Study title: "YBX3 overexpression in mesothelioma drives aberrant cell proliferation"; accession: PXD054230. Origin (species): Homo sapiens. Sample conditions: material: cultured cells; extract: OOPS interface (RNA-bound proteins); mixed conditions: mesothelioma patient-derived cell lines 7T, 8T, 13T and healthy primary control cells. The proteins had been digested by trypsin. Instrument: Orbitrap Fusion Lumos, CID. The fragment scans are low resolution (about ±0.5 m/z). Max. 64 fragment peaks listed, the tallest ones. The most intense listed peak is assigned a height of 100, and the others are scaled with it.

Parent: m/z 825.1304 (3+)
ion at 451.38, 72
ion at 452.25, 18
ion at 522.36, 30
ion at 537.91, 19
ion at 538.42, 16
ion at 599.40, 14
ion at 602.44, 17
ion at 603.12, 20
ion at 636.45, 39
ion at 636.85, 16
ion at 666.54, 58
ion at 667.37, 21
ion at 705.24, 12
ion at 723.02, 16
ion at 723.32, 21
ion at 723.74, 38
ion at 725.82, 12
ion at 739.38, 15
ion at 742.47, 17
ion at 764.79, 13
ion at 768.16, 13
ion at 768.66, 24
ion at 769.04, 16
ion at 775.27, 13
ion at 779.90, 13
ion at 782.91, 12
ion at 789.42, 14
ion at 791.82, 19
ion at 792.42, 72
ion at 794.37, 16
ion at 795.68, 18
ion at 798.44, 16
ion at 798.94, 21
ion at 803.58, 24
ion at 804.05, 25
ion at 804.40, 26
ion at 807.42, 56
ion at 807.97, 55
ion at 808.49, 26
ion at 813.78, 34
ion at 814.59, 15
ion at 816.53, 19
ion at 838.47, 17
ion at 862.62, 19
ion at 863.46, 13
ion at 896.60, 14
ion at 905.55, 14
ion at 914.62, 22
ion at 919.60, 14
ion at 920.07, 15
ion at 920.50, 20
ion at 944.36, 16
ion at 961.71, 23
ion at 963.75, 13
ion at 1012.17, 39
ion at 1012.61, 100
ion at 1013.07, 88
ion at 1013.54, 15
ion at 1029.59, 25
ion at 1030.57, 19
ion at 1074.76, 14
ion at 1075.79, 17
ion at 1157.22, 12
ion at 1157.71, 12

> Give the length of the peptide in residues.
Its length is 16 residues.

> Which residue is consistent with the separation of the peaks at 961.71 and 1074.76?
The gap equals 113.05 and corresponds to leucine or isoleucine (L/I), which has a residue mass of 113.08.

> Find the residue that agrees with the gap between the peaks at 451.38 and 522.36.
With a residue mass of 71.04, alanine (A) matches the gap of 70.98.

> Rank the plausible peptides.
[TMTpro]-TLFPVVLEQLDDYNAK[TMTpro] (confident)

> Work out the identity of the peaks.
y1 (451.38), y1 isotope (452.25), y2 (522.36), b8^2 (602.44), y3 (636.45), b9^2 or b3 (666.54), b10^2 (723.02), b5 (862.62), b5 isotope (863.46), y5 (914.62), b13^2 (919.60), b6 (961.71), b15^2 (1012.17), y6 (1029.59), y6 isotope (1030.57), b7 (1074.76)

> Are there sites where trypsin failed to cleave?
Missed cleavages: none.

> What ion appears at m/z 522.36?
The peak at m/z 522.36 belongs to y2, i.e. the last 2 residues (AK), charge 1+.

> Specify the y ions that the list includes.
y1, y2, y3, y5 and y6.

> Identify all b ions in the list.
b5, b6, b7, b8, b10, b13 and b15.